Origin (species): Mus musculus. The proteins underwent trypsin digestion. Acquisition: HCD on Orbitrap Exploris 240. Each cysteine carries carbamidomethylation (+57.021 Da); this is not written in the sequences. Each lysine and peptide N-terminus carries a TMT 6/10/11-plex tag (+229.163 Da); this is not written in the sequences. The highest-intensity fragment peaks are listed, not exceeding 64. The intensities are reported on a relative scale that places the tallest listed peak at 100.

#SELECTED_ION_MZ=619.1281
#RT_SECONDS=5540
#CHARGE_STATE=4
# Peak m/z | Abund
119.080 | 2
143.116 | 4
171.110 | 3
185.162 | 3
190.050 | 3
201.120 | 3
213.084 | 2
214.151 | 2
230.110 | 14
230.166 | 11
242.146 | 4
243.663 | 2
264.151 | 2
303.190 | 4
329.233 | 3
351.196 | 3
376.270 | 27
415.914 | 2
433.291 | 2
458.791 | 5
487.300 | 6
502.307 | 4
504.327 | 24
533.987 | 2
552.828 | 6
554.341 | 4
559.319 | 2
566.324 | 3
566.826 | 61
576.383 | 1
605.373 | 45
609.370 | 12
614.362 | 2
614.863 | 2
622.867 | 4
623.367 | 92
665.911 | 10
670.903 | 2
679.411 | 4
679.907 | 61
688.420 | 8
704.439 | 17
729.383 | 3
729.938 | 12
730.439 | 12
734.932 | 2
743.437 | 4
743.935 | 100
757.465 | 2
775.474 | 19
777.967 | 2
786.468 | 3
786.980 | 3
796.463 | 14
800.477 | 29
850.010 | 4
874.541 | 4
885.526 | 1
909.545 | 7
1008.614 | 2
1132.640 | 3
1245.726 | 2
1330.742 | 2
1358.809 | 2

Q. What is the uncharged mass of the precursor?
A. The value is 2472.483 Da, the product of (m/z − 1.00728) and 4.

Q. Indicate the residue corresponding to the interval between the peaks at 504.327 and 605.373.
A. With a residue mass of 101.048, threonine (T) matches the gap of 101.046.

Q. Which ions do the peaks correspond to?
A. 376.270 y1 +K; 504.327 y2 +Q; 605.373 y3 +T; 303.190 y3(2+); 704.439 y4 +V; 775.474 y5 +A; 874.541 y6 +V; 559.319 b3 +SLE; 458.791 b4(2+) +K; 502.307 b5(2+) +S; 1132.640 b6 +E; 566.826 b6(2+); 1245.726 b7 +L; 623.367 b7(2+); 1358.809 b8 +I; 679.907 b8(2+); 743.935 b9(2+) +Q; 800.477 b10(2+) +L; 850.010 b11(2+) +V; 885.526 b12(2+) +A; 487.300 y2-NH3; 757.465 y5-H2O; 614.362 b7-H2O(2+); 670.903 b8-H2O(2+); 734.932 b9-H2O(2+); 614.863 parent-NH3(4+); 143.116 VA-CO internal; 171.110 VA internal; 201.120 VT internal; 214.151 IQ-CO internal; 230.110 TQ internal; 242.146 IQ internal; 230.166 intact tag

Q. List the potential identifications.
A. SLEKSELIQLVAVTQK - very high